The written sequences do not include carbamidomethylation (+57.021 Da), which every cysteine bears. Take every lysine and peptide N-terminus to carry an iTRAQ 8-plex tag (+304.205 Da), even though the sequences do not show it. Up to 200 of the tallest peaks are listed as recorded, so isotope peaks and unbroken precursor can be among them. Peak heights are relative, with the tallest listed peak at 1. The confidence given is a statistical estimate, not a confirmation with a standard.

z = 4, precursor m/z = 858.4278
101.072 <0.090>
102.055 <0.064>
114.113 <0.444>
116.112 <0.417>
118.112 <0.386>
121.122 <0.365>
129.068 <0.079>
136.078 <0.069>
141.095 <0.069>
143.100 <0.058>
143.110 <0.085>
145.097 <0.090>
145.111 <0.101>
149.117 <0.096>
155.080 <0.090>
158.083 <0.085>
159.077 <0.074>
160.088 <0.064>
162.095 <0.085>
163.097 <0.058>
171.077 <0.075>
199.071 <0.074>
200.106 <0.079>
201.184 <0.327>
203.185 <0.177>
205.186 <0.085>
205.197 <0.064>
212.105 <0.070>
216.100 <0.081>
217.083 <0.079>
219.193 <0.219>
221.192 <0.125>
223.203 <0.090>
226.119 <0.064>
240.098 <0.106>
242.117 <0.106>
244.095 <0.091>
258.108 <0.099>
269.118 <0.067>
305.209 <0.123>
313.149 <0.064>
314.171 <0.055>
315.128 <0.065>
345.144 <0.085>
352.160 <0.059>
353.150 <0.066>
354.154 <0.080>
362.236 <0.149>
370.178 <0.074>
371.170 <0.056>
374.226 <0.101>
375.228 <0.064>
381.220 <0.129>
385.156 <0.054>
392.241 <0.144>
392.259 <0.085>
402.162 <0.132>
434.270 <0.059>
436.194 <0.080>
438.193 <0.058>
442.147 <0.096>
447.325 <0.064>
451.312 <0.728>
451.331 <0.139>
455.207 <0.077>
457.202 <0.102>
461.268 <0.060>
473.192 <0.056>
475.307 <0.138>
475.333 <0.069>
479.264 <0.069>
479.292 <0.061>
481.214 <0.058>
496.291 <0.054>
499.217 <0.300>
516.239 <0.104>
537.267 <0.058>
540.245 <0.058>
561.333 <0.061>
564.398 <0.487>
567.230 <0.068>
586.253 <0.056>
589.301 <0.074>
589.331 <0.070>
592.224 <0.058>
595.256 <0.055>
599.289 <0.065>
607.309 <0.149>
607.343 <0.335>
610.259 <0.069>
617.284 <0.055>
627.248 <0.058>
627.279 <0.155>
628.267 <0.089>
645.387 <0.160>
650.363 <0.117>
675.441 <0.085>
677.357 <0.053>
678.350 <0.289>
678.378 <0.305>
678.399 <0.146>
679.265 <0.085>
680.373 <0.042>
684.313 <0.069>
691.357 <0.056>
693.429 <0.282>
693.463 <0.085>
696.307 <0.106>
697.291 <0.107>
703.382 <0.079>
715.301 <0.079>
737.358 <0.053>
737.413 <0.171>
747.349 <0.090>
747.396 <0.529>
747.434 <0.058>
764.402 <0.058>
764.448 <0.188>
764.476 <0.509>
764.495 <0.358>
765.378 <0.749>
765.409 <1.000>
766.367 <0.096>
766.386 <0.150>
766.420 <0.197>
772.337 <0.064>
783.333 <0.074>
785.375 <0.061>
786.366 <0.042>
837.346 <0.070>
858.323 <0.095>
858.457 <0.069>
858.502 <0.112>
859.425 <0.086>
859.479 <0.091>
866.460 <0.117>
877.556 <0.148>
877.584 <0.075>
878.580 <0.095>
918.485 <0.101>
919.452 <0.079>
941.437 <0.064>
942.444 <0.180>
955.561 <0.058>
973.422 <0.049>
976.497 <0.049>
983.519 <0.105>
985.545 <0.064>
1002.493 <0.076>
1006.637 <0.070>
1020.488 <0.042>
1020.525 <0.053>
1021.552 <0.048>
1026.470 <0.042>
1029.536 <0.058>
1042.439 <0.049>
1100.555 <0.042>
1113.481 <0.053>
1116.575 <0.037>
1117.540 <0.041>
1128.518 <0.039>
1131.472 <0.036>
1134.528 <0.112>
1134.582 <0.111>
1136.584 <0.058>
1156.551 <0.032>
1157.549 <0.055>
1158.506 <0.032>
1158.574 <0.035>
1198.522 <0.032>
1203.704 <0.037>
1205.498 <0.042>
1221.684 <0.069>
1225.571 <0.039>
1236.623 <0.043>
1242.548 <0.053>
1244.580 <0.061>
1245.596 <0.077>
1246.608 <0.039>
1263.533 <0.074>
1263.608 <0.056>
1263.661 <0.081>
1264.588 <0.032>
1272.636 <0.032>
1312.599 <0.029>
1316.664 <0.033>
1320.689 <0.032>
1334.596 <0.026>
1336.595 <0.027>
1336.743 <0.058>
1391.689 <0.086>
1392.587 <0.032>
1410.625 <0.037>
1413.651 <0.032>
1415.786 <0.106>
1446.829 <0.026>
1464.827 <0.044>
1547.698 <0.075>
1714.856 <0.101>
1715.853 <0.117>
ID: SSQASPGTNEQSSATASAQDSEQIAELK (probable)
Calculated monoisotopic mass: 3429.6957 Da | Mass error: -4.0 ppm | Explained intensity: 36% | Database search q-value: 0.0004 | Protein: General vesicular transport factor p115 (USO1, A0ABI7X9N0) | Species: Felis catus | Measured neutral mass: 3429.682 Da | Order taken from the database: S2-Q3, P6-T8, S12-Q19, S21-Q23, A25-E26
Fragment ions: y1 = 451.312, y2 = 564.398, y4 = 764.476, y5 = 877.556, y8 = 1221.684, y9 = 1336.743, b1 = 392.241, b3 = 607.343, b4 = 678.378, b5 = 765.409, b8 = 1020.525, b9 = 1134.582, b10 = 1263.608, b11 = 1391.689, y3-H2O = 675.441, y4-NH3++ = 374.226, y8-H2O = 1203.704, b2-H2O = 461.268, b3-H2O = 589.331, b5-H2O = 747.396, b9-H2O = 1116.575, b9-NH3 = 1117.540, b10-H2O = 1245.596, b13-H2O = 1547.698, a5 = 737.413, precursor++ = 1715.853, internal ASPG = 313.149, internal IAE = 314.171, internal AQD = 315.128, internal GTNE = 402.162, internal PGTNE = 499.217, imm. Q = 101.072, imm. E = 102.055, reporter = 114.113, reporter = 116.112, reporter = 118.112, reporter = 121.122, b10-H2O iso1 = 1246.608

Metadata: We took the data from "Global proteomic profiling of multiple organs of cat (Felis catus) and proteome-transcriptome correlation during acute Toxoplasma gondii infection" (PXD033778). The sample originates from Felis catus. The sample: time: 7 days post-infection. Enzyme: trypsin. The instrument used was TripleTOF 5600.